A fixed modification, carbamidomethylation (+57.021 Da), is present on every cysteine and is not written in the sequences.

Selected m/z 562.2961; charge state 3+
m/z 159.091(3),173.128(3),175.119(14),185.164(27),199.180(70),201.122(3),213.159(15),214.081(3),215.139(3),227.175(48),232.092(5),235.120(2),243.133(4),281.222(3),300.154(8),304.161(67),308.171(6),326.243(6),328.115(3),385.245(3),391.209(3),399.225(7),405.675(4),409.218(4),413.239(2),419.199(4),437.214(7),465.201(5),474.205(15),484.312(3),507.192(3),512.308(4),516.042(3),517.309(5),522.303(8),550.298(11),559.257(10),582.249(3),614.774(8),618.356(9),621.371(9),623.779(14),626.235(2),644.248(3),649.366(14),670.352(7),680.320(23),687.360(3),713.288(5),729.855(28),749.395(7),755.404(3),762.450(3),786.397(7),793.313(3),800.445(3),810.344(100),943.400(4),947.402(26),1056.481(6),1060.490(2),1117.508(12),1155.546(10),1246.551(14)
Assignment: ILVIEGLHPMYDER
Probability correct: 95%
Formula: C76H121N19O22S; Calculated mass: 1683.8654 Da; Explained intensity: 79%; Bond coverage: 12 of 13; Neutral mass: 1683.866 Da
Matched peaks:
- y1, 175.12
- internal LV-CO, 185.16
- a2, 199.18
- internal LV, 213.16
- internal IE-CO, 215.14
- b2, 227.18
- internal HP, 235.12
- internal IE, 243.13
- internal IEG, 300.15
- y2, 304.16
- internal GLH, 308.17
- b3, 326.24
- internal VIEG, 399.23
- y6 2+, 405.68
- internal IEGL, 413.24
- internal EGLH, 437.21
- y7-H2O 2+, 465.20
- y7 2+, 474.21
- internal PMYD, 507.19
- y9 2+, 559.26
- y4, 582.25
- y10-H2O 2+, 614.77
- y10 2+, 623.78
- y11 2+, 680.32
- y5, 713.29
- y12 2+, 729.86
- y13 2+, 786.40
- y6-NH3, 793.31
- y6, 810.34
- y7, 947.40
- y8, 1060.49
- y9, 1117.51
- y10, 1246.55

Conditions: The sample under study is from Nicotiana benthamiana. Sample details: material: leaf; treatment: biotin labelling; time: 30 min; extract: streptavidin enrichment of biotinylated proteins. Enzymatic digestion was performed using trypsin. Peptides were fragmented with HCD and the spectra were recorded on Q Exactive.